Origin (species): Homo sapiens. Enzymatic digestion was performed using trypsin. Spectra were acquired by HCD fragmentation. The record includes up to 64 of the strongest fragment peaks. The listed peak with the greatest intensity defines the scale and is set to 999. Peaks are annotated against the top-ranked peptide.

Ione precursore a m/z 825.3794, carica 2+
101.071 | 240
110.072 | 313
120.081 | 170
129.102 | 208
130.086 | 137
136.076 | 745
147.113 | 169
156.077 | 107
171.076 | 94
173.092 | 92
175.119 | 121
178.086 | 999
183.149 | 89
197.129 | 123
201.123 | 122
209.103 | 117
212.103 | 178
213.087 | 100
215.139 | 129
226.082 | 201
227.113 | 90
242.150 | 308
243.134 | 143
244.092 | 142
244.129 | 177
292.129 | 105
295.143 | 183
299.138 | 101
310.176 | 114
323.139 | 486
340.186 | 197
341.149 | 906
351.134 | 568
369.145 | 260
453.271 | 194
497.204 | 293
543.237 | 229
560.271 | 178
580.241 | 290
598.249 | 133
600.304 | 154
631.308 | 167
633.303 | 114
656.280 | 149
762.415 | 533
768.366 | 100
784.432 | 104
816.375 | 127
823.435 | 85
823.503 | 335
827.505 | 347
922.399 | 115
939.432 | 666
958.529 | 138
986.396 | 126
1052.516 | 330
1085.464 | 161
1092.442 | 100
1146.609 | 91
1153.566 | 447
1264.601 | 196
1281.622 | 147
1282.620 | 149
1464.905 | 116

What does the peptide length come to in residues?
The peptide is 13 residues long.

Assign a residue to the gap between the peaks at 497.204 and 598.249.
The gap amounts to 101.045; the matching residue is threonine (T) at residue mass 101.048.

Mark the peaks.
178.086 a1; 341.149 a2; 136.076 imm. Y; 939.432 y8; 351.134 b2-H2O; 1153.566 y10; 1052.516 y9; 110.072 imm. H; 497.204 b3; 580.241 b4-H2O; 369.145 b2; 101.071 imm. Q; 129.102 y1-H2O; 1264.601 y11-NH3; 560.271 y4; 147.113 y1; 631.308 y5; 1282.620 y11 M+1; 1281.622 y11; 130.086 y1-NH3; 598.249 b4; 215.139 internal-TI; 816.375 precursor-H2O++; 197.129 internal-TI-H2O; 209.103 internal-HA; 922.399 y8-NH3; 310.176 y2; 292.129 internal-YQ

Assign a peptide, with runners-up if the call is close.
(ac)-YYQTIGNHASYYK 0.99

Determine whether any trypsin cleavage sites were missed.
No.